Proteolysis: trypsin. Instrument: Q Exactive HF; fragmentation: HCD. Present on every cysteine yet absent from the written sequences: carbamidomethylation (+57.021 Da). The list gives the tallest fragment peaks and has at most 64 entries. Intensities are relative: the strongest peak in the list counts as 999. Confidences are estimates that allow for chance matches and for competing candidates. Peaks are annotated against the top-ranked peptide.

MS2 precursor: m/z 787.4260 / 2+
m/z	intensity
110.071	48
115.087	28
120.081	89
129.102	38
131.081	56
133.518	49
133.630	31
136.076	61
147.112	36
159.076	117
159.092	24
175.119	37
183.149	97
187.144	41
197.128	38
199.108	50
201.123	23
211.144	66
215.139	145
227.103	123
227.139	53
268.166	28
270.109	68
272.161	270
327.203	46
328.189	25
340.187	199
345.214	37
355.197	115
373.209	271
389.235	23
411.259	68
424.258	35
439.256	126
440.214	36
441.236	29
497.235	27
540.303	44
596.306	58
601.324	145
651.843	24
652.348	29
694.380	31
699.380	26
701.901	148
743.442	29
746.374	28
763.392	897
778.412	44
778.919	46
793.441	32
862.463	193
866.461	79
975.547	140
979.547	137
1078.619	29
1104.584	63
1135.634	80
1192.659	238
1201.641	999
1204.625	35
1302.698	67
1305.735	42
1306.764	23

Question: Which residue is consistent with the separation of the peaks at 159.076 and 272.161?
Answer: The spacing comes out at 113.085. That corresponds to leucine or isoleucine (L/I), residue mass 113.084.

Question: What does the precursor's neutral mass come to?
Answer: First m/z − 1.00728, then × 2: 1572.837 Da.

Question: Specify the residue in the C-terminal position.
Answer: R, arginine.

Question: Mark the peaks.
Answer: y10 at 1201.64 | y6 at 763.39 | b4 at 373.21 | b3 at 272.16 | internal PEL at 340.19 | y7 at 862.46 | y10++ at 601.32 | internal LT at 215.14 | y8 at 975.55 | b10 at 979.55 | internal PELV at 439.26 | internal PE at 227.10 | b2 at 159.08 | b4-H2O at 355.20 | imm F at 120.08 | y11 at 1302.70 | y9 at 1104.58 | a2 at 131.08 | internal TP at 199.11 | precursor-NH3++ at 778.92 | precursor-H2O++ at 778.41 | internal LT-CO at 187.14 | internal VP at 197.13 | a4 at 345.21 | y1 at 175.12 | b8-H2O at 793.44 | b7-H2O at 694.38 | y11++ isotope at 652.35 | internal LTPE at 441.24 | internal VPA at 268.17 | y12-H2O++ at 699.38 | y11++ at 651.84

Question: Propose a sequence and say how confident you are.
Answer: SALTPELVPALCFR
Chance of being right: 0.99
Other candidates: none in contention
Likely interfering peptide: GDPLGGVISNYLLEK [z=2] - y1 at 147.11 | b3 at 270.11 | b5 at 440.21 | b6 at 497.24 | b7 at 596.31 | y7 at 866.46 | y9 at 1078.62 | y10 at 1135.63 | y11 at 1192.66 | y12 at 1305.74